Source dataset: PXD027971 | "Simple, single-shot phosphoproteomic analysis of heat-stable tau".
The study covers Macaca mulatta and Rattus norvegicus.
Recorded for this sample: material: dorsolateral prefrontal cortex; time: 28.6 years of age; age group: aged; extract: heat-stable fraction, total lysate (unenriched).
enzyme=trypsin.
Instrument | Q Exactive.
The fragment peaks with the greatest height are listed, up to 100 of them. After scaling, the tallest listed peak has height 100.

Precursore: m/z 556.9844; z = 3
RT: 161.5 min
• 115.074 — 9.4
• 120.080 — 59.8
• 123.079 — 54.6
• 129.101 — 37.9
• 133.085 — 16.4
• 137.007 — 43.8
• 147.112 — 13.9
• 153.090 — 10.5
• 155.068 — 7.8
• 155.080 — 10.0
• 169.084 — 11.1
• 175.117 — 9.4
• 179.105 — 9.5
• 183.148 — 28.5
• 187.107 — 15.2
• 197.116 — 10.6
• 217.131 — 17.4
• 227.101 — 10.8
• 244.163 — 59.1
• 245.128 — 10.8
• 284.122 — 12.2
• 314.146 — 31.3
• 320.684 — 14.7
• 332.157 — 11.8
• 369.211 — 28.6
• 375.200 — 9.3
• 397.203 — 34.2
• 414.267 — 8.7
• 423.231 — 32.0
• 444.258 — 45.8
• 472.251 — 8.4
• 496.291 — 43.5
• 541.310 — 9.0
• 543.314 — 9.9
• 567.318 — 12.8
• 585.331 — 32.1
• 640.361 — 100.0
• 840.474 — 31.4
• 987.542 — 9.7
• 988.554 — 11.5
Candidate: IGFGPIPFSLPEGLPK
Probability: 99%
Could also be: nothing close
Modifications: none | Precursor mass error: +1.6 ppm | Backbone bonds with an ion: 10 of 15 | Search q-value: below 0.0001 | Measured neutral mass: 1667.931 Da
Peak annotations:
y(1): 147.11
y(2): 244.16
y(4): 414.27
y(5): 543.31
y(6): 640.36
y(6)^2: 320.68
y(8): 840.47
y(9): 987.54
b(4): 375.20
b(5): 472.25
b(6): 585.33
y(1)-H2O: 129.10
b(6)-H2O: 567.32
a(5): 444.26
int(PEG): 284.12
int(PFS-H2O): 314.15
int(PFS): 332.16
int(LPEG): 397.20
imm(F): 120.08